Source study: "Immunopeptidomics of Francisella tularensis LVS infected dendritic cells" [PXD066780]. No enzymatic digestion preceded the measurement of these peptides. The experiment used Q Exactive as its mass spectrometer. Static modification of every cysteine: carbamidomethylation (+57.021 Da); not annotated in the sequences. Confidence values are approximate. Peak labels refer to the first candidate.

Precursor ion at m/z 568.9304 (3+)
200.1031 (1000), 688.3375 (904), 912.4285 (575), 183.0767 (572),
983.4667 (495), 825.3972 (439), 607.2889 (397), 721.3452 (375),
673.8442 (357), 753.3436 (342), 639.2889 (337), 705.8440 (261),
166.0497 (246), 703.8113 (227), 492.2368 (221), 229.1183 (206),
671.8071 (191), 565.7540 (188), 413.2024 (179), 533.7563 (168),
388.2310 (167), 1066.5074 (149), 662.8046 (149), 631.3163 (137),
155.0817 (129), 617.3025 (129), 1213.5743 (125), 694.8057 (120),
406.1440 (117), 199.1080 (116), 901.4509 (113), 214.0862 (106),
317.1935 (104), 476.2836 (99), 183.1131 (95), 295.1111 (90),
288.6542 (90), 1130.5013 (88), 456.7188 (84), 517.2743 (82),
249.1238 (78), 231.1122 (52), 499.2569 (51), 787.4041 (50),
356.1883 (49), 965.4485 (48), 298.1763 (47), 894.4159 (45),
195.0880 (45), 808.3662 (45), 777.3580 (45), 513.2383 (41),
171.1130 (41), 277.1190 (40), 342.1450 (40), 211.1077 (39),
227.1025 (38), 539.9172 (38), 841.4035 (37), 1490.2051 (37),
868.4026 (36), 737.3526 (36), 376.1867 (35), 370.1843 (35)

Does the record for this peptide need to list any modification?
Yes; oxidation on M6.

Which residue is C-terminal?
It is alanine (A).

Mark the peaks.
183.0767 is b2-NH3, 195.0880 is int(HG), 200.1031 is b2, 211.1077 is int(VE-H2O), 229.1183 is int(VE), 249.1238 is int(EF-CO), 277.1190 is int(EF), 295.1111 is int(FM(ox)), 317.1935 is y3, 376.1867 is int(VEF), 388.2310 is y4, 413.2024 is y8++, 456.7188 is y9++, 492.2368 is y10++, 517.2743 is y5, 533.7563 is y11-CH4SO++, 565.7540 is y11++, 607.2889 is y12-CH4SO++, 631.3163 is y6, 639.2889 is y12++, 671.8071 is y13-CH4SO++, 688.3375 is y7, 694.8057 is b13++, 703.8113 is y13++, 721.3452 is y14-CH4SO++, 753.3436 is y14++, 808.3662 is b15++, 825.3972 is y8, 894.4159 is y9-H2O, 912.4285 is y9, 965.4485 is y10-H2O, 983.4667 is y10, 1066.5074 is y11-CH4SO, 1130.5013 is y11, 1213.5743 is y12-CH4SO

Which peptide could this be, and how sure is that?
1) AQVEFM(ox)ASHGNEAARA (0.99)

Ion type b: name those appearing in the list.
b2, b13 and b15.

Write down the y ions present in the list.
y3, y4, y5, y6, y7, y8, y9, y10, y11, y12, y13 and y14.